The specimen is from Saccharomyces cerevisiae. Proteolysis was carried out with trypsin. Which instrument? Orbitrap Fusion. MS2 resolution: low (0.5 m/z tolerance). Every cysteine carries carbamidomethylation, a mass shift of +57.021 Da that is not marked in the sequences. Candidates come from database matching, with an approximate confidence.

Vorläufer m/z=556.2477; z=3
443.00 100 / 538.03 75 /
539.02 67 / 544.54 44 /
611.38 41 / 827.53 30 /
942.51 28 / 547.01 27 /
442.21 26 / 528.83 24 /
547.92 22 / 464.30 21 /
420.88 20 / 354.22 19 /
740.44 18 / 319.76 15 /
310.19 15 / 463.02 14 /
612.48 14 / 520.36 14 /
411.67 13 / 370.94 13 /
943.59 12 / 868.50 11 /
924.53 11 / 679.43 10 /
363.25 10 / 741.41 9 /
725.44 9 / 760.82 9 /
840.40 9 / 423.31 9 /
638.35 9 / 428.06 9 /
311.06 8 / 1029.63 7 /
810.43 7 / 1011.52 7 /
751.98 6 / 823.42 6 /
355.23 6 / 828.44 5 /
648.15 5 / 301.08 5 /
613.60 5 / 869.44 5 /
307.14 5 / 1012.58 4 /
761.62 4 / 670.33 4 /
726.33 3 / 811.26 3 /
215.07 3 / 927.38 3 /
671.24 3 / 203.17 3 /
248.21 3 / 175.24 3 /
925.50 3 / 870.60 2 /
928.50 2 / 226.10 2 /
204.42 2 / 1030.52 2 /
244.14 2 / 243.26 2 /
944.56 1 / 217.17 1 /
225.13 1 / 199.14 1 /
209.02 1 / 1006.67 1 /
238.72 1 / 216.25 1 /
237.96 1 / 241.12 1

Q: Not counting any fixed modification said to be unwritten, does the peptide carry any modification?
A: Yes, the peptide bears oxidation on M2 and oxidation on M3.

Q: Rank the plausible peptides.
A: KM(ox)M(ox)NTSDSESTLYK (99%)

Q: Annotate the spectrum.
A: 248.21 a2+, 310.19 y2+, 319.76 b5++, 363.25 b6++, 370.94 y6++, 411.67 b7-H2O++, 420.88 b7++, 423.31 y3+, 463.02 y8-H2O++, 464.30 b8++, 528.83 b9++, 611.38 y5+, 612.48 y5+ 13C, 638.35 b5+, 670.33 b12-H2O++, 679.43 b12++, 725.44 b6+, 726.33 b6+ 13C, 740.44 y6+, 741.41 y6+ 13C, 751.98 b13-H2O++, 760.82 b13++ or y13-H2O++, 810.43 y7-NH3+, 811.26 y7-NH3+ 13C, 827.53 y7+, 828.44 y7+ 13C, 840.40 b7+, 924.53 y8-H2O+, 927.38 b8+, 942.51 y8+, 943.59 y8+ 13C, 1011.52 y9-H2O+, 1012.58 y9-H2O+ 13C, 1029.63 y9+, 1030.52 y9+ 13C

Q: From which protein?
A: SWI/SNF complex subunit SWI3 (SWI3, P32591), residues 442 to 455.

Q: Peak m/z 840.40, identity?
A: Peak at m/z 840.40, assigned b7+: the first 7 residues (KMMNTSD), charge 1+.

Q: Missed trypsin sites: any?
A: The chain stayed uncut after K1, which makes 1.

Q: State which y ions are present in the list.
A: y2, y3, y5, y6, y7, y8 and y9.